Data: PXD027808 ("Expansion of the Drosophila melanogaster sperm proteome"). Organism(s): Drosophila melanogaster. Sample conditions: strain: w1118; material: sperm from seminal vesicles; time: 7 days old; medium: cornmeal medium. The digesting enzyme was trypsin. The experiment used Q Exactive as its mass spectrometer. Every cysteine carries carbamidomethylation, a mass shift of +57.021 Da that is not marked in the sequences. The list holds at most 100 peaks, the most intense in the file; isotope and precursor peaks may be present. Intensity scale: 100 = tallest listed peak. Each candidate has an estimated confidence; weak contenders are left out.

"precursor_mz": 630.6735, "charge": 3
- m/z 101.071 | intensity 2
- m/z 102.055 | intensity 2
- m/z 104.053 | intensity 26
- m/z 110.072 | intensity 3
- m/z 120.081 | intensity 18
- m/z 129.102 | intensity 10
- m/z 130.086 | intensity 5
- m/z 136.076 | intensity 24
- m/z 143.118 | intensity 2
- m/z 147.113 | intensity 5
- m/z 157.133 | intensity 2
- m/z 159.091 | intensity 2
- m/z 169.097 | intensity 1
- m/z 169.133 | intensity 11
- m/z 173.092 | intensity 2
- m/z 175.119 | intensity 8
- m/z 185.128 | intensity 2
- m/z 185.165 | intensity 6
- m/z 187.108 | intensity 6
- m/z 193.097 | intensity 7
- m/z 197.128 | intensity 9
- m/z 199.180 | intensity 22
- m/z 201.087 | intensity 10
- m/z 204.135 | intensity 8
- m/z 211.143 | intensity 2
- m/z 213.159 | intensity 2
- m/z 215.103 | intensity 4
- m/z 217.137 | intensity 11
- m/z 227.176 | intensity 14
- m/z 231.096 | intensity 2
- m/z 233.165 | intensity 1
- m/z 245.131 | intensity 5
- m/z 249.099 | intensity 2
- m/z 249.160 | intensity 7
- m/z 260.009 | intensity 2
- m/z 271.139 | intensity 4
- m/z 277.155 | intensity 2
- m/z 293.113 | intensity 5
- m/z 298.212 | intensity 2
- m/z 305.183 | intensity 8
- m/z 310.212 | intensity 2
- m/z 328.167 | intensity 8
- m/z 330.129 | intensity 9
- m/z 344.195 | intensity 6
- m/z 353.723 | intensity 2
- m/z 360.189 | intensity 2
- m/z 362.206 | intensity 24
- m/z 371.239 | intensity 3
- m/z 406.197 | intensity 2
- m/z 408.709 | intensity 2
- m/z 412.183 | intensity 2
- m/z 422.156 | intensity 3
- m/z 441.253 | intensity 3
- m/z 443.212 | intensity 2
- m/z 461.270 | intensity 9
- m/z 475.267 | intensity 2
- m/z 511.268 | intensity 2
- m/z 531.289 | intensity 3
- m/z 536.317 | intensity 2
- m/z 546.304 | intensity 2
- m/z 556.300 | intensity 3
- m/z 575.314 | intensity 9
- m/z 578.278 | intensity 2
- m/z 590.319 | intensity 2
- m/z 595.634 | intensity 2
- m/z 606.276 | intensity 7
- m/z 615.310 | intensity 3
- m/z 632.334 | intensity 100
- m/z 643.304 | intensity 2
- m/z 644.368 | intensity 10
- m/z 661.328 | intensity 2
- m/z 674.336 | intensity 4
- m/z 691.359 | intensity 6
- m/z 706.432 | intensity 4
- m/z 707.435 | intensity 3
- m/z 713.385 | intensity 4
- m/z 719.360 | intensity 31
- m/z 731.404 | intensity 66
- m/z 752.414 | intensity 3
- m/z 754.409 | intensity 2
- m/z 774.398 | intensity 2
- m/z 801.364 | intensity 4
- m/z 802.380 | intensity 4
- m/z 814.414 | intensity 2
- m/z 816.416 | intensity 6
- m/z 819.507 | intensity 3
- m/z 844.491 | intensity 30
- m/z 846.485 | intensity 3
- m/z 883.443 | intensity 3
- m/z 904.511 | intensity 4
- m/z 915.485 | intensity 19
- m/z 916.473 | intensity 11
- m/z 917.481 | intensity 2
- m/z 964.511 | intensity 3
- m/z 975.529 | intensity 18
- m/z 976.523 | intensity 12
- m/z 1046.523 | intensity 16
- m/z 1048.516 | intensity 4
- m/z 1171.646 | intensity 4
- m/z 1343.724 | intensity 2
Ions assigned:
147.113: y1 +K
204.135: y2 +G
305.183: y3 +T
362.206: y4 +G
461.270: y5 +V
575.314: y6 +N
632.334: y7 +G
731.404: y8 +V
844.491: y9 +L
975.529: y10 +M
1171.646: y12 +PV
227.176: b2 +LL
298.212: b3 +A
556.300: b5 +EE
719.360: b6 +Y
816.416: b7 +P
915.485: b8 +V
1046.523: b9 +M
129.102: y1-18
130.086: y1-17
187.108: y2-17
344.195: y4-18
173.092: y4-17^2
615.310: y7-17
713.385: y8-18
199.180: a2
157.133: internal LA-28
169.133: internal PV-28
185.128: internal LA
185.165: internal LV-28
197.128: internal PV
201.087: internal AE
213.159: internal LV
217.137: internal ML-28
245.131: internal ML
271.139: internal VGN
293.113: internal EY
328.167: internal PVM
330.129: internal AEE
360.189: internal YPV
422.156: internal EEY
441.253: internal PVML
443.212: internal LAEE
102.055: Imm-E
104.053: Imm-M
136.076: Imm-Y
Putative peptide: LLAEEYPVMLVGNVGTGK - secure
Elemental formula: C85H140N20O26S
Monoisotopic mass: 1888.9968 Da
Precursor mass error: +1.0 ppm
Bonds covered: 15 of 17
Observed mass: 1888.999 Da
Stretches of unproven order: none